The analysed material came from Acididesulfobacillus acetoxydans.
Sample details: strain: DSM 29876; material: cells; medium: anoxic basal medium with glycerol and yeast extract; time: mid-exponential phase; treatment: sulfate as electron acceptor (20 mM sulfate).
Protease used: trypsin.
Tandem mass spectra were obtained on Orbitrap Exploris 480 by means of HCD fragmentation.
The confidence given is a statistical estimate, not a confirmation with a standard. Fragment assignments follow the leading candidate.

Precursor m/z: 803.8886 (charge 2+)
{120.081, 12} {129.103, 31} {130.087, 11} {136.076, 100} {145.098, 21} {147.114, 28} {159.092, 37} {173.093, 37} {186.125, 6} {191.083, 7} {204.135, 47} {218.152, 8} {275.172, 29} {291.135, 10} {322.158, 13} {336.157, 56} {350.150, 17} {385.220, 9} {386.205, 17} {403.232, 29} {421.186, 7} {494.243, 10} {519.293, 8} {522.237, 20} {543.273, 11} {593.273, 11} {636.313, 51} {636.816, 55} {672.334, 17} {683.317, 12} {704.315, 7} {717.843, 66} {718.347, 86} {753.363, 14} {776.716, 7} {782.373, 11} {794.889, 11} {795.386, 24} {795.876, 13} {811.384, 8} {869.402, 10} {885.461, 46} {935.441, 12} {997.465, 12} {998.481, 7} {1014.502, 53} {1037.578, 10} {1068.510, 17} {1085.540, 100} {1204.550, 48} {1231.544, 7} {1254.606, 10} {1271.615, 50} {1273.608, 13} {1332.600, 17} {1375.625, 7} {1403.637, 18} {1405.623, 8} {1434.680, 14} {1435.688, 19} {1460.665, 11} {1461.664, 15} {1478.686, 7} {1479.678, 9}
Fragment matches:
mz,ion
147.114,y1
204.135,y2
275.172,y3
403.232,y4
672.334,y7
885.461,y9
1014.502,y10
1085.540,y11
543.273,y11^2
1271.615,y12
636.313,y12^2
1434.680,y13
717.843,y13^2
753.363,y14^2
173.093,b2
336.157,b3
522.237,b4
593.273,b5
935.441,b8
1204.550,b11
1332.600,b12
1403.637,b13
1460.665,b14
129.103,y1-18
130.087,y1-17
186.125,y2-18
385.220,y4-18
386.205,y4-17
997.465,y10-17
1068.510,y11-17
145.098,a2
494.243,a4
794.889,precursor-18^2
322.158,int(YW-28)
350.150,int(YW)
421.186,int(AYW)
136.076,Y immonium
159.092,W immonium
636.816,y12^2+i
718.347,y13^2+i
1435.688,y13+i
1461.664,b14+i
Top hit: TAYWAEGRGPDQAGK
Estimated confidence: 99%
PTMs: none
Elemental formula: C70H103N21O23
Calculated mass: 1605.7536 Da
Organism: Acididesulfobacillus acetoxydans